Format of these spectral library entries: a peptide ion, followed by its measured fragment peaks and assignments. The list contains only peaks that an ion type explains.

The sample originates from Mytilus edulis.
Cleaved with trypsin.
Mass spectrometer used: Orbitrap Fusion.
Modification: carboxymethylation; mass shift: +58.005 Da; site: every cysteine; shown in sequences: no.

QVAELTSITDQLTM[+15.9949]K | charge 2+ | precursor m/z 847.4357
```text
  147.114; 17 y1+
  200.140; 100 a2+
  201.088; 47 int(AE)
  210.124; 23 b2-H2O+
  228.135; 49 b2+
  281.163; 14 b3-H2O+
  282.146; 16 b3-NH3+
  294.149; 18 y2+
  299.174; 33 b3+
  300.156; 12 int(VAE)
  395.196; 18 y3+
  410.205; 18 b4-H2O+
  411.190; 37 b4-NH3+
  428.217; 27 b4+
  508.281; 19 y4+
  524.273; 16 b5-NH3+
  619.320; 14 y5-NH3+
  625.325; 20 b6-NH3+
  636.338; 25 y5+
  788.418; 22 y7-CH4SO+
  838.935; 47 p-NH3++
  852.418; 60 y7+
  965.500; 31 y8+
  988.540; 31 y9-CH4SO+
  1052.533; 51 y9+
  1089.577; 50 y10-CH4SO+
  1135.565; 13 y10-H2O+
  1153.580; 99 y10+
  1266.660; 19 y11+
  1395.716; 17 y12+
  1466.738; 42 y13+
```
Chance of being right: 0.99

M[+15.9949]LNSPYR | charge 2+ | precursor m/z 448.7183
```text
  136.077; 1 imm. Y
  158.093; 3 y1-NH3+
  174.087; 1 int(NS-CO)
  175.120; 25 y1+
  197.130; 9 b2-CH4SO+
  202.083; 2 int(NS)
  233.133; 83 a2+
  261.128; 18 b2+
  310.144; 1 y5-NH3++
  311.174; 5 b3-CH4SO+
  321.157; 4 y2-NH3+
  338.184; 10 y2+
  375.172; 4 b3+
  416.722; 16 p-CH4SO++
  418.211; 17 y3-NH3+
  435.238; 39 y3+
  440.208; 2 p-NH3++
  504.261; 3 y4-H2O+
  505.247; 4 y4-NH3+
  522.270; 48 y4+
  618.303; 8 y5-H2O+
  619.288; 19 y5-NH3+
  636.313; 100 y5+
  731.392; 2 y6-H2O+
  732.371; 2 y6-NH3+
  749.397; 22 y6+
```
Chance of being right: 0.99

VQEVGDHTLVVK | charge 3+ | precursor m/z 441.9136
```text
  129.103; 69 y1-H2O+
  130.087; 63 y1-NH3+
  147.113; 100 y1+
  200.139; 5 a2+
  211.108; 43 b2-NH3+
  215.140; 7 int(TL)
  228.135; 38 b2+
  228.171; 8 y2-H2O+
  230.114; 12 int(QE-CO)
  240.098; 16 int(QE-H2O)
  246.182; 59 y2+
  258.109; 14 int(QE)
  310.118; 7 int(GDH)
  314.209; 12 int(TLV)
  339.720; 11 y6-H2O++
  340.152; 7 b3-NH3+
  345.251; 13 y3+
  348.725; 17 y6++
  357.179; 11 b3+
  406.242; 5 y7++
  411.166; 11 int(GDHT)
  425.745; 16 y8-H2O++
  434.750; 34 y8++
  451.269; 12 int(HTLV)
  458.336; 15 y4+
  475.274; 6 y9-H2O++
  481.240; 11 b9-H2O++
  484.285; 22 y9++
  539.803; 18 y10-H2O++
  559.383; 23 y5+
  603.831; 10 y11-H2O++
  604.323; 21 y11-NH3++
  696.444; 19 y6+
  850.479; 7 y8-H2O+
  868.493; 43 y8+
  961.480; 10 b9-H2O+
  962.463; 36 b9-NH3+
  967.560; 14 y9+
  979.489; 6 b9+
  1061.521; 7 b10-NH3+
```
Chance of being right: 0.99

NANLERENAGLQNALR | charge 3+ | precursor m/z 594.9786
```text
  157.134; 8 int(AL-CO)
  158.093; 46 a2+
  169.062; 9 b2-NH3+
  175.119; 25 y1+
  185.129; 4 int(AL)
  186.088; 25 b2+
  242.151; 5 int(LQ)
  243.135; 5 int(LE)
  288.205; 8 y2+
  300.130; 7 b3+
  359.242; 9 y3+
  473.285; 25 y4+
  584.319; 11 y5-NH3+
  601.344; 41 y5+
  621.342; 19 y11++
  685.863; 29 y12++
  714.428; 12 y6+
  742.406; 45 y13++
  771.449; 34 y7+
  790.915; 22 y14-NH3++
  791.416; 25 y14-NH3++ M+1
  799.427; 100 y14++
  826.427; 7 y15-NH3++
  834.949; 18 y15++
  1069.497; 13 b10+
  1085.573; 7 y10+
```
Chance of being right: 0.99

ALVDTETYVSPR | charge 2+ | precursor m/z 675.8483
```text
  136.076; 25 imm. Y
  157.134; 61 a2+
  185.129; 55 b2+
  359.205; 32 y3+
  458.277; 20 y4+
  621.343; 29 y5+
  722.391; 38 y6+
  851.430; 36 y7+
  952.481; 35 y8+
  1067.503; 100 y9+
  1166.573; 41 y10+
```
Chance of being right: 0.99